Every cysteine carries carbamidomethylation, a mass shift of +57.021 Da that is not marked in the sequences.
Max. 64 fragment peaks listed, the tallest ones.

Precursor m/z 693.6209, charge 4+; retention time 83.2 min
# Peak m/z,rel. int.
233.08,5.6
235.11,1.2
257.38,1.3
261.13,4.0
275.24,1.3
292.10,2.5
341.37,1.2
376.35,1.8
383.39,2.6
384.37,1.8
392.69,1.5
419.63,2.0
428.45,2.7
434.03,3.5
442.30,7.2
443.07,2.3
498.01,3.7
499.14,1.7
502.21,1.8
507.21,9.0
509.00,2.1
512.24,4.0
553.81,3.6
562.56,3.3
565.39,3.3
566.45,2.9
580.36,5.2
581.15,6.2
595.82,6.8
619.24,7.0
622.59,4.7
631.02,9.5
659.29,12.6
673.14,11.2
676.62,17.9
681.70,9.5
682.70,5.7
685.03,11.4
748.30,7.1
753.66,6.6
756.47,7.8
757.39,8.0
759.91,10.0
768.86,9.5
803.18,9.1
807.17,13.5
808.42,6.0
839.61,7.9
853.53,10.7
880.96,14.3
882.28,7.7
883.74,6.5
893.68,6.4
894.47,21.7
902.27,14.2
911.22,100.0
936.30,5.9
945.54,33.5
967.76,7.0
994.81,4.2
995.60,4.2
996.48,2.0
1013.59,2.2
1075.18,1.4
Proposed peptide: KKHLNYVEFTQFLQELQLEHAR
Probability correct: 99%
Chemical formula: C127H195N35O35 | Precursor mass error: -0.4 ppm | Bond coverage: 7 of 21 | Observed mass: 2770.454 Da
Peak assignments:
880.96 → y_14^2
807.17 → y_13^2
631.02 → b_10^2
768.86 → b_12^2
507.21 → b_4 or b_8^2
442.30 → b_7^2
580.36 → b_9^2
512.24 → y_4
383.39 → y_3

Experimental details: The proteins were cleaved with trypsin. Fragment tolerance: 0.5 m/z.